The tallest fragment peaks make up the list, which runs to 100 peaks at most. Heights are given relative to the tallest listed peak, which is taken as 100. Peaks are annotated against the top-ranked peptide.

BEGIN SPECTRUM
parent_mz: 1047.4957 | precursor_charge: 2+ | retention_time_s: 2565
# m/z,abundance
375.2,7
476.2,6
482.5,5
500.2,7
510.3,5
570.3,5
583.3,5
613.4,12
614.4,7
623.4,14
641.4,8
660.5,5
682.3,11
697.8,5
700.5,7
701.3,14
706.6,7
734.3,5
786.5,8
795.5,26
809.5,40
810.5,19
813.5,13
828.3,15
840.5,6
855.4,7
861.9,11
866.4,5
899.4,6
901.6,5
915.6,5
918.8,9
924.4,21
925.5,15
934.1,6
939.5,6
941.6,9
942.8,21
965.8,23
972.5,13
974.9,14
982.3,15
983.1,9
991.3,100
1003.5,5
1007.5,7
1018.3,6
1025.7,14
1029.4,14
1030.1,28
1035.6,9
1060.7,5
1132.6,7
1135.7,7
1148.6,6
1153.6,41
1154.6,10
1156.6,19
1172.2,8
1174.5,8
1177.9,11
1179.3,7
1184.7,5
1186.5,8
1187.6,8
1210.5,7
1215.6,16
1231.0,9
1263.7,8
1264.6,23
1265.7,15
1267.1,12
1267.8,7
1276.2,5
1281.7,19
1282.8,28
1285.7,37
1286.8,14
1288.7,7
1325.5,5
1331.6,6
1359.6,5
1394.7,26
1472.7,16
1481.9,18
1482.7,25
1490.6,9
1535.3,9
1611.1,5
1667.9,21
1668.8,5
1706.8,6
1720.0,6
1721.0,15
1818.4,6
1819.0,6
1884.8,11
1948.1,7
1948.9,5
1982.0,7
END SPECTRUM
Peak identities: 375.2 = y3 +VEK, 623.4 = y5 +FT, 809.5 = y7 +GE, 924.4 = y8 +D, 1153.6 = y10 +TQ, 1281.7 = y11 +Q, 641.4 = y11^2+, 1394.7 = y12 +I, 1481.9 = y13 +S, 1667.9 = y15 +GE, 942.8 = y17^2+ +SE, 991.3 = y18^2+ +P, 613.4 = b6, 700.5 = b7 +S, 813.5 = b8 +I, 941.6 = b9 +Q, 1285.7 = b12 +TQD, 1819.0 = b17, 1948.1 = b18 +E, 1035.6 = y9-17, 1135.7 = y10-18, 1263.7 = y11-18, 1264.6 = y11-17, 982.3 = y18-18^2+, 682.3 = b7-18, 795.5 = b8-18, 810.5 = y7 isotope, 925.5 = y8 isotope, 1154.6 = y10 isotope, 1265.7 = y11-17 isotope, 1286.8 = b12 isotope, 1668.8 = y15 isotope, 1948.9 = b18 isotope
Sequence: IPSEGESIQTQDGEFTVEK [99%]
Elemental formula: C89H140N22O36 | Theoretical neutral mass: 2092.9801 Da | Intensity explained: 50% | Bonds covered: 13 of 18 | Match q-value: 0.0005 | Neutral mass: 2092.977 Da | Order not fixed by the main ion series: S3-E4, G5-E6, T10-Q11, G13-E14, F15-T16

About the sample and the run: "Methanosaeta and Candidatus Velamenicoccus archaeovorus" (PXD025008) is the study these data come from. Sample conditions: run type: fraction series; organism: Methanosaeta and Candidatus Velamenicoccus archaeovorus (enrichment culture); material: cells; medium: methanogenic medium with limonene as carbon source; fraction: gel slice 02. The protease here was trypsin. Acquired on LTQ Orbitrap Velos with CID. The fragment scans are low resolution (about ±0.5 m/z).